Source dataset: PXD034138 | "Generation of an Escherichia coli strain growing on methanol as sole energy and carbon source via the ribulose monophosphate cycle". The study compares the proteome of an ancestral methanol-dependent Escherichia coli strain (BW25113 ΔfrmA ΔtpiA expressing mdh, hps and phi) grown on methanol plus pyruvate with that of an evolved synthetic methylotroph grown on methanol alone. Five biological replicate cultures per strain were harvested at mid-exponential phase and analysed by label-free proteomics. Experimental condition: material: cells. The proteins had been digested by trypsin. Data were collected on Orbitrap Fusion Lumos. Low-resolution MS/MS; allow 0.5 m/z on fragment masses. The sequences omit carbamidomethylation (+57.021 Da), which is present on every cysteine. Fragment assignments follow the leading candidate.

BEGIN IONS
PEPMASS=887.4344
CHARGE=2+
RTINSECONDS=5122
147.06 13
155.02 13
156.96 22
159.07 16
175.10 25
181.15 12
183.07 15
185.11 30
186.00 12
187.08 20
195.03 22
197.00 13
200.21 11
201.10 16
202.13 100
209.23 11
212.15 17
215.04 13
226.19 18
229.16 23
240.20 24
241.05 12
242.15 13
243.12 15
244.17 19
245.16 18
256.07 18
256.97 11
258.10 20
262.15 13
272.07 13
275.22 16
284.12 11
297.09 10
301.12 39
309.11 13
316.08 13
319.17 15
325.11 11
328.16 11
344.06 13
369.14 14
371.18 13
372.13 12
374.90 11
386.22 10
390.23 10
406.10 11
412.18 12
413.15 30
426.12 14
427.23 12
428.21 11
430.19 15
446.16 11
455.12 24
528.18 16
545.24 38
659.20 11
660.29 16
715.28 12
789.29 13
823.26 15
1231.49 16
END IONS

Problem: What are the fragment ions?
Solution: 175.10 (y1); 262.15 (y2); 446.16 (y4); 545.24 (y5); 660.29 (y6); 789.29 (y7); 1231.49 (y11); 202.13 (b2); 301.12 (b3); 185.11 (b2-NH3); 284.12 (b3-NH3); 386.22 (a4)

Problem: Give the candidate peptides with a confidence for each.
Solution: SNVLENNDVEDVAISR
How sure: 98%

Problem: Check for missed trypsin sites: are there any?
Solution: No missed sites.

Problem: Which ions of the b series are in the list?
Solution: b2 and b3.

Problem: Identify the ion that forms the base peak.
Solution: mz=202.13; ion=b2; description=the first 2 residues (SN), charge 1+

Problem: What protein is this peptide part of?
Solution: Penicillin-binding protein 1A (mrcA, P02918), residues 627 to 642.